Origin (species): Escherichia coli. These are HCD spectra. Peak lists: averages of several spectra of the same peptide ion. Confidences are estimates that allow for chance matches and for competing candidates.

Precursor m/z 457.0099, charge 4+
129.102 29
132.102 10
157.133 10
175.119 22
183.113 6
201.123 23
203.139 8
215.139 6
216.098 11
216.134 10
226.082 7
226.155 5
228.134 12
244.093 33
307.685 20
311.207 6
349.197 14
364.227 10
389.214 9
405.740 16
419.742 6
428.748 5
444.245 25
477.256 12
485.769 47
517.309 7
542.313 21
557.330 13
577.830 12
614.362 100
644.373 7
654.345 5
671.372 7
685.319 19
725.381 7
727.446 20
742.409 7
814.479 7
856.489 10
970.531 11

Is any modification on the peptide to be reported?
No, none to report.

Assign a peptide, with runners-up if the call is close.
SKLDLNALNELPKVDR, confident, 99%

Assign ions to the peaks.
- 614.362: y(5)
- 485.769: y(8)^2
- 244.093: internal NE
- 444.245: b(4)
- 175.119: y(1)
- 542.313: y(9)^2
- 727.446: y(6)
- 307.685: y(5)^2
- 557.330: b(5)
- 577.830: y(10)^2
- 228.134: internal LN
- 477.256: y(8)-NH3^2
- 216.098: internal NE-CO
- 970.531: y(8)
- 216.134: b(2)
- 364.227: y(6)^2
- 856.489: y(7)
- 389.214: y(3)
- 517.309: y(4)
- 742.409: b(7)
- 226.082: internal NE-H2O
- 725.381: b(7)-NH3
- 671.372: b(6)
- 311.207: b(3)-H2O
- 226.155: internal PK
- 428.748: y(7)^2
- 654.345: b(6)-NH3

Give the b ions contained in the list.
b2, b4, b5, b6 and b7.

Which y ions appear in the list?
y1, y3, y4, y5, y6, y7, y8, y9 and y10.